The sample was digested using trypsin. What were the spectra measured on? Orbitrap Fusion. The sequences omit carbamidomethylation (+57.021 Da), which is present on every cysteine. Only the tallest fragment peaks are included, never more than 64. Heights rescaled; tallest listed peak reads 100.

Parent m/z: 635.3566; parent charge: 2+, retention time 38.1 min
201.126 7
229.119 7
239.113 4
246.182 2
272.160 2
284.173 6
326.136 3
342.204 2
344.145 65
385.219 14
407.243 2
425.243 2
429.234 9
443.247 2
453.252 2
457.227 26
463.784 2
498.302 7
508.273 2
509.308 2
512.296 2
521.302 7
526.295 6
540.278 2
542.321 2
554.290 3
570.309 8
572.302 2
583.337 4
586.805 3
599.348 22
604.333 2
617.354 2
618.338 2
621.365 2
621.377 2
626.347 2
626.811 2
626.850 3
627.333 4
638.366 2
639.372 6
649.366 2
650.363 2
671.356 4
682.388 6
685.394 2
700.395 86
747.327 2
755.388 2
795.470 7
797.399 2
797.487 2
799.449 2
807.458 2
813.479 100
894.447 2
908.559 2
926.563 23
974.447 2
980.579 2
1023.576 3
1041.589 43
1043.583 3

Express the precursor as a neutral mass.
It comes to 1268.699 Da, via (m/z − 1.00728) × 2.

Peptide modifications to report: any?
The answer is no.

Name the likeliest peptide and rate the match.
DIDILTTITHK
Conf.: 0.99
Other possibilities: none found

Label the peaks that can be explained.
a2 = 201.126; b2 = 229.119; int. TH = 239.113; y2 = 284.173; b3-H2O = 326.136; int. IDI = 342.204; b3 = 344.145; y3 = 385.219; y7^2 = 407.243; a4 = 429.234; int. DILT = 443.247; b4 = 457.227; y8^2 = 463.784; y4 = 498.302; y9-H2O^2 = 512.296; y9^2 = 521.302; b5 = 570.309; y5 = 599.348; parent-H2O^2 = 626.347; parent-H2O^2 iso1 = 626.850; b6 = 671.356; y6-H2O = 682.388; y6 = 700.395; y7-H2O = 795.470; y7 = 813.479; y8-H2O = 908.559; y8 = 926.563; y9-H2O = 1023.576; y9 = 1041.589

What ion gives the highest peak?
The peak at m/z 813.479 is y7: the last 7 residues (LTTITHK), charge 1+.